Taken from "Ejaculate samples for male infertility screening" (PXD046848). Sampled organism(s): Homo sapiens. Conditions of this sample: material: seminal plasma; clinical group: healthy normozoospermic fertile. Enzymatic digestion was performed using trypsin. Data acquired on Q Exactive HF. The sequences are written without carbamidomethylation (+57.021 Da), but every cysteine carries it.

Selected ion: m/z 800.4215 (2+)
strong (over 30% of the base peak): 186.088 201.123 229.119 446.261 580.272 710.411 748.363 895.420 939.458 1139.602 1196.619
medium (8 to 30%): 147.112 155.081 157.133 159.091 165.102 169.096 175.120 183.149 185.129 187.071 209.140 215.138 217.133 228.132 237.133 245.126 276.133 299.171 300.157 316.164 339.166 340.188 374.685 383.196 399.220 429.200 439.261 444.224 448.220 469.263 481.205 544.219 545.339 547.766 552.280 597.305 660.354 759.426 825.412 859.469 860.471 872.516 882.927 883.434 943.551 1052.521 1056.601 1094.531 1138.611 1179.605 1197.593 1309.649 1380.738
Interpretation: DLADELALVDVALDK
Match probability: 90%
PTMs: none
Organism: Homo sapiens
Neutral mass: 1598.828 Da
Residues the ladder does not order: D1-L2, D4-E5, A12-D14
Annotated peaks: 147.112 y1 | 201.123 a2 | 229.119 b2 | 300.157 b3 | 429.200 LADE internal | 446.261 y4 | 544.219 b5 | 545.339 y5 | 660.354 y6 | 759.426 y7 | 872.516 y8 | 943.551 y9